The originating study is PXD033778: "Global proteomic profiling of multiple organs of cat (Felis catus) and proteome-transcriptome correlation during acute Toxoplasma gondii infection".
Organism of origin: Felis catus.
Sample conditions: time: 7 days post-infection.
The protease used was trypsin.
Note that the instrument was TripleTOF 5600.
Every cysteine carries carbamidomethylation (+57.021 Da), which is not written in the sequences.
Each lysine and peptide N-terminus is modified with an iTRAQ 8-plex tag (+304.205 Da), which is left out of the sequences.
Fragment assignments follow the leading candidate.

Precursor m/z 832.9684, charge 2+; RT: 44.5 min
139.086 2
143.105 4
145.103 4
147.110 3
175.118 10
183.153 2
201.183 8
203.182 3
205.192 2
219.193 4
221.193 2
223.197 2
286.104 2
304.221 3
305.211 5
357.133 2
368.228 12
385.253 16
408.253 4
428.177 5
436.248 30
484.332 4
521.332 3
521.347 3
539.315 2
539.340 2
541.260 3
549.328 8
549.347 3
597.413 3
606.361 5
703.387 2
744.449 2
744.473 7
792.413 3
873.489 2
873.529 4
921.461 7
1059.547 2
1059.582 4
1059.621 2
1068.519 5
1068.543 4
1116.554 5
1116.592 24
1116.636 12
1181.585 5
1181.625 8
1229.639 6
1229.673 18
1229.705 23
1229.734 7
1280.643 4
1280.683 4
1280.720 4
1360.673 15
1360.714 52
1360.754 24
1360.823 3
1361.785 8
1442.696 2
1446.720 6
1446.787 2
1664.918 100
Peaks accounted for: 175.118 y(1), 305.211 intact tag, 368.228 y(3)-NH3, 385.253 y(3), 408.253 a(1), 436.248 b(1), 484.332 y(4), 521.347 a(2), 549.328 b(2), 597.413 y(5), 606.361 b(3), 744.473 y(6), 792.413 b(5), 873.529 y(7), 921.461 b(6), 1059.582 y(9), 1068.543 b(7), 1116.592 y(10), 1181.625 b(8), 1229.673 y(11), 1280.683 b(9)
Leading candidate: MLGGEEFLVPLR
Est. probability: 0.99
Formula: C69[13C]7H125N18[15N]O20S
Error: -3.1 ppm
Explained intensity: 34%
Bonds covered: 9 of 11
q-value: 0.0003
Neutral mass: 1663.922 Da
Residues whose order the peaks leave open: G4-E5, P10-L11